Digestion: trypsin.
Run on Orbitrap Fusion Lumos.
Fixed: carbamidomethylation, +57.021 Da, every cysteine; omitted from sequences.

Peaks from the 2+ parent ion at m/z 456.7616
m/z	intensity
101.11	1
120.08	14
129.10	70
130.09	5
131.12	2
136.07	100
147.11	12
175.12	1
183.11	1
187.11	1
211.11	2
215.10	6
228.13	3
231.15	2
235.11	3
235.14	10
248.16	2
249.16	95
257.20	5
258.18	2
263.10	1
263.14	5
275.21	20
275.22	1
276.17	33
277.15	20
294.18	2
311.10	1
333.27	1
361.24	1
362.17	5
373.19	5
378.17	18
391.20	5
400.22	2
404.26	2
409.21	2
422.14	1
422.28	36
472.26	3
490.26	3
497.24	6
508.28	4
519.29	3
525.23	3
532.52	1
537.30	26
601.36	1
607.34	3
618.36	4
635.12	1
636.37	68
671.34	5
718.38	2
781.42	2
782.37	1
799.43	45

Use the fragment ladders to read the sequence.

The precursor at m/z 456.7616 with charge 2+ has a neutral mass of 911.509 Da.

y ladder, read from the C-terminal end, beginning with water plus a proton (19.018):
y1 147.11: +128.09 = K
y2 275.21: +128.10 = K
y3 422.28: +147.07 = F
y4 537.30: +115.02 = D
y5 636.37: +99.07 = V
y6 799.43: +163.06 = Y
Delta mass, final y ion to intact peptide (MH+): 113.09 = L/I

LYVDFKK, calculated mass 911.512 Da, is the peptide that was matched. The steps do not tell L from I, so the letters chosen there are not shown by the ladders.

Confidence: almost certain, 99%
Peak labels: 101.11 -> imm(K); 120.08 -> imm(F); 129.10 -> y1-H2O; 130.09 -> y1-NH3; 136.07 -> imm(Y); 147.11 -> y1; 187.11 -> VD-CO internal; 215.10 -> VD internal; 235.11 -> DF-CO internal; 235.14 -> YV-CO internal; 249.16 -> a2; 257.20 -> y2-H2O; 258.18 -> y2-NH3; 263.10 -> DF internal; 263.14 -> YV internal; 275.21 -> y2; 276.17 -> FK internal; 277.15 -> b2; 362.17 -> VDF internal; 378.17 -> YVD internal; 391.20 -> DFK internal; 400.22 -> y6^2; 404.26 -> y3-H2O; 422.28 -> y3; 490.26 -> VDFK internal; 519.29 -> y4-H2O; 525.23 -> YVDF internal; 537.30 -> y4; 618.36 -> y5-H2O; 636.37 -> y5; 781.42 -> y6-H2O; 799.43 -> y6